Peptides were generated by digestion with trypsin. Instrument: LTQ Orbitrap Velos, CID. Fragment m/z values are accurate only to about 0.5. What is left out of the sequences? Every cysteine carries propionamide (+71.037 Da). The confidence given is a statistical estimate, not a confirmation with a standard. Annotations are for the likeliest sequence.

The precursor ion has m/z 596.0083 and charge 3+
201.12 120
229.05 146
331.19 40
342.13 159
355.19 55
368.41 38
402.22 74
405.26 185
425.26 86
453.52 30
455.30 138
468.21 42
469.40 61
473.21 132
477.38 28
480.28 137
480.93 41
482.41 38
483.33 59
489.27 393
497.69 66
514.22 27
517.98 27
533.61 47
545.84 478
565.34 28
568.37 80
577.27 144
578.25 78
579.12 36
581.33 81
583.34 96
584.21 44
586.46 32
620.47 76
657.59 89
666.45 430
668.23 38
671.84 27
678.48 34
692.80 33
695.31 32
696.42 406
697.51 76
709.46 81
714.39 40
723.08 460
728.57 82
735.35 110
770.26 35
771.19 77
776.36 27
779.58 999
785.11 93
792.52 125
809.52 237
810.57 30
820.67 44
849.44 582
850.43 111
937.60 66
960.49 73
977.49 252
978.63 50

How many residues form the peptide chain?
The peptide has 17 residues.

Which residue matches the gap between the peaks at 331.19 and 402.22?
The step is 71.03; alanine (A) has residue mass 71.04 and matches it.

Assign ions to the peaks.
331.19: y3, 402.22: y4, 473.21: y5, 620.47: y6, 735.35: y7, 849.44: y9, 425.26: y9 2+, 977.49: y10, 489.27: y10 2+, 545.84: y11 2+, 666.45: y13 2+, 723.08: y14 2+, 779.58: y15 2+, 229.05: b2, 342.13: b3, 455.30: b4, 583.34: b5, 696.42: b6, 809.52: b7, 405.26: b7 2+, 937.60: b8, 469.40: b8 2+, 728.57: b14 2+, 785.11: b15 2+, 960.49: y10-NH3, 480.28: y10-H2O 2+, 565.34: b5-H2O, 678.48: b6-H2O, 201.12: a2 or y2-NH3, 657.59: b12 2+ or y13-H2O 2+, 792.52: b7-NH3 or y8, 584.21: b5 isotope, 697.51: b6 isotope, 810.57: b7 isotope, 850.43: y9 isotope, 978.63: y10 isotope

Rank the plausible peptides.
* DILIQLLQGGDFAALAK	99%

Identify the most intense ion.
m/z 779.58 corresponds to y15 2+, i.e. the last 15 residues (LIQLLQGGDFAALAK), charge 2+.